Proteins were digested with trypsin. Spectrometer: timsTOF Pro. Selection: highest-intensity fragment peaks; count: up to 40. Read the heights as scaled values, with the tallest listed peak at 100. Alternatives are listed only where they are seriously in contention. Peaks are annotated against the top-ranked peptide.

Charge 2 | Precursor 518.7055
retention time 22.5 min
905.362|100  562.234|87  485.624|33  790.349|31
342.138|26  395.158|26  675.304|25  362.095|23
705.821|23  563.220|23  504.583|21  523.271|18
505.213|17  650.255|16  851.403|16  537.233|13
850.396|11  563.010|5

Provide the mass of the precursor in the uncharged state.
First m/z − 1.00728, then × 2: 1035.396 Da.

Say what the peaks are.
905.362: y8 | 562.234: y5 | 790.349: y7 | 342.138: y3 | 675.304: y6 | 362.095: b3 | 505.213: y4

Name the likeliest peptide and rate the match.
{"MDDIGYGEH": "firm, 99%"}

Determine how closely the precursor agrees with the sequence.
The computed m/z is 518.7057; the error is therefore -0.3 ppm.

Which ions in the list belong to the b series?
b3.

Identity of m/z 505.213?
The signal at m/z 505.213 is annotated y4: the last 4 residues (YGEH), charge 1+.